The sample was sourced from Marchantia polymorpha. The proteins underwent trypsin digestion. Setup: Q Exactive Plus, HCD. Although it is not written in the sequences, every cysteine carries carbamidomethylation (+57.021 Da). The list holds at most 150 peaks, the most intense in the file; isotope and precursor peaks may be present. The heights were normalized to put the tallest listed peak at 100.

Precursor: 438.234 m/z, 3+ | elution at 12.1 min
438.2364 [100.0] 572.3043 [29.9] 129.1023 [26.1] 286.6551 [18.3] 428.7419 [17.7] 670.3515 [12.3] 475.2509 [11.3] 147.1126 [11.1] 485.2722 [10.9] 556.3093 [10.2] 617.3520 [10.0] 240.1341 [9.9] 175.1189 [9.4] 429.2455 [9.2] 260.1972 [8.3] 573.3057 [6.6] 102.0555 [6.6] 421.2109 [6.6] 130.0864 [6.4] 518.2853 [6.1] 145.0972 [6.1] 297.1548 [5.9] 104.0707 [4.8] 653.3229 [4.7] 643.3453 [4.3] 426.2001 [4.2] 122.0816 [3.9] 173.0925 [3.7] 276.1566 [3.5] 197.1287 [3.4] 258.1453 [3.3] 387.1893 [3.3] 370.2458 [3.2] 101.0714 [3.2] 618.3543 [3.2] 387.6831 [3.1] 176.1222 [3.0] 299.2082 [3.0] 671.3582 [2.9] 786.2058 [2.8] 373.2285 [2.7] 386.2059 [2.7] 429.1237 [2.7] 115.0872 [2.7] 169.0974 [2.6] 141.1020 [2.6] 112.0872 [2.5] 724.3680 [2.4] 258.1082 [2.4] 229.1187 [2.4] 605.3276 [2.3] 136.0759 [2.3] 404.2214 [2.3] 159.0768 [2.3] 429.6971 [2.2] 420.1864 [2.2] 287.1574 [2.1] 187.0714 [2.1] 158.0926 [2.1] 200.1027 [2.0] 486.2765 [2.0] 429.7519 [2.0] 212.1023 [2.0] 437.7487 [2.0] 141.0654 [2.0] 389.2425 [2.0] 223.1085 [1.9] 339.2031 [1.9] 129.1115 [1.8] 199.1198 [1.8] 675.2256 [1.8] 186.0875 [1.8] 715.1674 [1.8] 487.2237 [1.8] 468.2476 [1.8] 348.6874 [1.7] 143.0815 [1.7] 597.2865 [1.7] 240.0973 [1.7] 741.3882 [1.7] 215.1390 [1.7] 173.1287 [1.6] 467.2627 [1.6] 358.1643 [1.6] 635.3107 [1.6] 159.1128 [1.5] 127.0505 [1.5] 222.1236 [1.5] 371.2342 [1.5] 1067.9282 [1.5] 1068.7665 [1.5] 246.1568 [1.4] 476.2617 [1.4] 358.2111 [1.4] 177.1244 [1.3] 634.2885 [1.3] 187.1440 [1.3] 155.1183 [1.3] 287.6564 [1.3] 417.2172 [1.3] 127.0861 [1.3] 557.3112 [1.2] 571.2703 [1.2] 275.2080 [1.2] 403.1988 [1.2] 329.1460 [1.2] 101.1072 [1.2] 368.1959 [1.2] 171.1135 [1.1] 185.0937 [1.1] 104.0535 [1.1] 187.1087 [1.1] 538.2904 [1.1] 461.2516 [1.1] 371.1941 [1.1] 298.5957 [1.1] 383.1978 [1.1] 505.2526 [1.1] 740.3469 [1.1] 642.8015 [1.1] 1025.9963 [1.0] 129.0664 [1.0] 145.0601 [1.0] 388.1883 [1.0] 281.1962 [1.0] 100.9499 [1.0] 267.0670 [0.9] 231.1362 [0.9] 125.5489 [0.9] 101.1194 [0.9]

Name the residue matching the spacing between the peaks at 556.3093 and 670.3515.
Subtraction gives 114.0422, which matches the residue mass of asparagine (N) (114.0429).

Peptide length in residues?
Number of residues: 13.

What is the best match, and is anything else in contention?
KAVADANAPAQEK (almost certain)

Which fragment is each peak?
101.0714 = immonium Q, 101.1072 = a1, 102.0555 = immonium E, 129.1023 = y1-H2O, 130.0864 = y1-NH3, 141.1020 = b3-H2O++, 147.1126 = y1, 240.1341 = internal APA, 258.1082 = internal ADA, 258.1453 = y2-H2O, 276.1566 = y2, 281.1962 = b3-H2O, 286.6551 = y5++, 287.1574 = y5++ isotope, 287.6564 = y5++ 2nd isotope, 297.1548 = internal PAQ, 299.2082 = b3, 329.1460 = internal AQE, 368.1959 = internal APAQ, 370.2458 = b4, 371.1941 = b8++, 386.2059 = y3-H2O, 387.1893 = y3-NH3, 426.2001 = internal PAQE, 438.2364 = parent+++, 467.2627 = b5-H2O, 468.2476 = b5-NH3, 475.2509 = y4, 485.2722 = b5, 486.2765 = b5 isotope, 556.3093 = b6, 557.3112 = b6 isotope, 572.3043 = y5, 573.3057 = y5 isotope, 643.3453 = y6, 653.3229 = b7-NH3, 670.3515 = b7, 671.3582 = b7 isotope, 724.3680 = b8-NH3, 741.3882 = b8

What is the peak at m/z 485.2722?
Peak at m/z 485.2722, assigned b5: the first 5 residues (KAVAD), charge 1+.

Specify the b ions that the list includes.
b3, b4, b5, b6, b7 and b8.

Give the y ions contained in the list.
y1, y2, y4, y5 and y6.

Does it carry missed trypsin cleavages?
1, C-terminal to K1.